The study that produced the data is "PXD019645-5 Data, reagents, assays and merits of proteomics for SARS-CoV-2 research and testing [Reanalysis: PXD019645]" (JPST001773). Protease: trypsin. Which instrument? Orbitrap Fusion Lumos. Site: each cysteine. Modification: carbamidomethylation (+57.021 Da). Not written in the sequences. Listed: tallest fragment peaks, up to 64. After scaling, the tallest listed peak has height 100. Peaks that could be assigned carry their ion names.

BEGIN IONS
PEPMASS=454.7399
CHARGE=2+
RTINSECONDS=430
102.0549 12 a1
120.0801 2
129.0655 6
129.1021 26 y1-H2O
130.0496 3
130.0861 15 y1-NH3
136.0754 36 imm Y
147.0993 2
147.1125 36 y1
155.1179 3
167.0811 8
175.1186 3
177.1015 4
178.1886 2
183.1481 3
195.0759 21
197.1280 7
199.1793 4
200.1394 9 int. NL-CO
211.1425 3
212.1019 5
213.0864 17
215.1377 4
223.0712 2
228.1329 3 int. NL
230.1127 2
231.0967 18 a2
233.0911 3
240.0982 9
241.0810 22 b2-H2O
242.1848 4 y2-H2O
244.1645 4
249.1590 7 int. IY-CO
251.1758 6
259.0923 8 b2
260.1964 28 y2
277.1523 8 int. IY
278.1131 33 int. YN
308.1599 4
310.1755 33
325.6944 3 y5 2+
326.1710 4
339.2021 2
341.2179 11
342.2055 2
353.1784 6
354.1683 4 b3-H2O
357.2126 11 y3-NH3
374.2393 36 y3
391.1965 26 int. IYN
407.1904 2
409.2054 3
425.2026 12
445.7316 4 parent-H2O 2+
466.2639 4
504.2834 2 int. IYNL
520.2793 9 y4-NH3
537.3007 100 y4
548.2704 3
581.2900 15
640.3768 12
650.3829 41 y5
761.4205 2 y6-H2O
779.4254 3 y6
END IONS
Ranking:
* EEIYNLK - 55%
* EELYNLK - 40%
These differ only by I and L, which have the same mass.
Precursor neutral mass: 907.465 Da